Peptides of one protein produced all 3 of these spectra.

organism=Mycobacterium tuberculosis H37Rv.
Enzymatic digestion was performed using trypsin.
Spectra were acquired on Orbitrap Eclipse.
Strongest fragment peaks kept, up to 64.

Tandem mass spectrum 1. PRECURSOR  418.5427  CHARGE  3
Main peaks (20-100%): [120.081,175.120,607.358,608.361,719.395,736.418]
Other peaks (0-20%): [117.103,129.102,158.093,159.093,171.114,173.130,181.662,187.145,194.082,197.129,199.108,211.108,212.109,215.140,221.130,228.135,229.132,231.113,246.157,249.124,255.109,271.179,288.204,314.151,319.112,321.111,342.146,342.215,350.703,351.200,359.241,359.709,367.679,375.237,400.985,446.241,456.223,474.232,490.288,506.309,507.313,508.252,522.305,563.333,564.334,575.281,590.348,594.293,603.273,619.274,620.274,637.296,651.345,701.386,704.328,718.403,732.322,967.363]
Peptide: DRTTEEFSIR
ID confidence: 99%
Lower-ranked matches: none
Explained peaks: 120.081: imm F | 158.093: y1-NH3 | 175.120: y1 | 255.109: b2-NH3 | 271.179: y2-NH3 | 288.204: y2 | 375.237: y3 | 446.241: a4 | 456.223: b4-H2O | 474.232: b4 | 522.305: y4 | 575.281: a5 | 603.273: b5 | 651.345: y5 | 704.328: a6 | 732.322: b6

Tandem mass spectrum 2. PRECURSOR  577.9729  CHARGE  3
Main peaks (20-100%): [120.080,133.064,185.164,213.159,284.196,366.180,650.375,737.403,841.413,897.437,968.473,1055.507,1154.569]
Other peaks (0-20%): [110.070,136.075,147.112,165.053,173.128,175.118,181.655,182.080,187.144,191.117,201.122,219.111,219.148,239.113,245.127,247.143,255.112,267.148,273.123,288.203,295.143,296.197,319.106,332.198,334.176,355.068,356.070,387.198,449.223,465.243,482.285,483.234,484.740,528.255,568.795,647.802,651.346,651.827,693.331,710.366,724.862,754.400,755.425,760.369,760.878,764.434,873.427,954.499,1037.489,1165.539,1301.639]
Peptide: VLAFFVSAC(cam)SAPGHIR
ID confidence: 99%
Lower-ranked matches: none
Explained peaks: 110.070: imm H | 120.080: imm F | 175.118: y1 | 185.164: a2 | 191.117: int(AF-CO) | 213.159: b2 | 219.111: int(AF) | 219.148: int(FV-CO) | 247.143: int(FV) | 267.148: int(FF-CO) | 284.196: b3 | 288.203: y2 | 295.143: int(FF) | 319.106: int(SAC(cam)) | 332.198: int(LAF) | 334.176: int(FVS) | 366.180: int(AFF) | 449.223: y8++ | 482.285: y4 | 484.740: y9++ | 528.255: y10++ | 650.375: y6 | 724.862: y13++ | 737.403: y7 | 760.369: y14++ | 760.878: y14++ iso1 | 764.434: b7 | 897.437: y8 | 968.473: y9 | 1037.489: y10-H2O | 1055.507: y10 | 1154.569: y11 | 1301.639: y12

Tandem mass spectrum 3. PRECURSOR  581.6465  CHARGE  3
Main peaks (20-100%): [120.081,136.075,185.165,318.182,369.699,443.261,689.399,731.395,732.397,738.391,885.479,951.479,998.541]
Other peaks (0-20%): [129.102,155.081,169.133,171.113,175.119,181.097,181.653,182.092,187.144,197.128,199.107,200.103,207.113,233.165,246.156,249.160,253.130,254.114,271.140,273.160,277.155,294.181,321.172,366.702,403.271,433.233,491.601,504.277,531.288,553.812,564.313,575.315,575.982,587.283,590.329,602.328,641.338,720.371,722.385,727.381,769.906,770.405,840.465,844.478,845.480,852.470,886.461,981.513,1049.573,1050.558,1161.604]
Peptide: QAAPTLYIFPHAGGTAK
ID confidence: 99%
Lower-ranked matches: none
Explained peaks: 120.081: imm F | 129.102: y1-H2O | 136.075: imm Y | 182.092: b2-H2O | 200.103: b2 | 253.130: b3-H2O | 254.114: b3-NH3 | 271.140: b3 | 321.172: y7++ | 369.699: y8++ | 491.601: y14+++ | 504.277: y6 | 564.313: b6-H2O | 641.338: y7 | 720.371: y8-H2O | 727.381: b7-H2O | 738.391: y8 | 840.465: b8-H2O | 981.513: y10-NH3 | 998.541: y10 | 1161.604: y11

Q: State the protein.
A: Thioesterase TesA (tesA, P9WQD5).

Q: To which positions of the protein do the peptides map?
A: QAAPTLYIFPHAGGTAK (26-42), VLAFFVSACSAPGHIR (124-139), DRTTEEFSIR (221-230).

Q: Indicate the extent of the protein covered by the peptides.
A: 16% of the protein: 43 of 261 residues.